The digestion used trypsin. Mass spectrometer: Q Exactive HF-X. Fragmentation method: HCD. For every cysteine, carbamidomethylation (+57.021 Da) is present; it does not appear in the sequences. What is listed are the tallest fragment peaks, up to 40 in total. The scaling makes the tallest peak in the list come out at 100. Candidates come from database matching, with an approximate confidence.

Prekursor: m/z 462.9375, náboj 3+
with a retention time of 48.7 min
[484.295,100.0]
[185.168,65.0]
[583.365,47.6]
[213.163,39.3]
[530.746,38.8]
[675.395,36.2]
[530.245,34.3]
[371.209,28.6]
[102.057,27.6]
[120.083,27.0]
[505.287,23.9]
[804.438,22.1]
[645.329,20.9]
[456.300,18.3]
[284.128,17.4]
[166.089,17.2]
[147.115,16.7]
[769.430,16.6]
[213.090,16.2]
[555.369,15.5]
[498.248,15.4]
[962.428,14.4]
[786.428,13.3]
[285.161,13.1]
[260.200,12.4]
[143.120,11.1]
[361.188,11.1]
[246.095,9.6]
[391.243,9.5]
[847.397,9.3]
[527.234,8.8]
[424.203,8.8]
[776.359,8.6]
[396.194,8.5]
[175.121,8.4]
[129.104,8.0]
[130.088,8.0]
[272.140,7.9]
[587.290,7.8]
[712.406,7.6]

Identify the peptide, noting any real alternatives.
DRVIVEGINMIK
Chance of being right: 99%

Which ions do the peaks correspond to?
- imm E, 102.057
- y1-H2O, 129.104
- y1-NH3, 130.088
- y1, 147.115
- int. VI-CO, 185.168
- int. VI, 213.163
- int. NM, 246.095
- y2, 260.200
- b2, 272.140
- int. GIN, 285.161
- b3, 371.209
- y3, 391.243
- a4, 456.300
- b4, 484.295
- y4, 505.287
- a5, 555.369
- b5, 583.365
- y6, 675.395
- b6, 712.406
- b7, 769.430
- y7-H2O, 786.428
- y7, 804.438

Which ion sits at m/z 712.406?
The ion observed at m/z 712.406 is b6. It represents the first 6 residues (DRVIVE), charge 1+.

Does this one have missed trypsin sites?
Total missed: 1 (after R2).

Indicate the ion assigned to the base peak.
m/z 484.295 is identified as b4, representing the first 4 residues (DRVI), charge 1+.

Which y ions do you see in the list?
y1, y2, y3, y4, y6 and y7.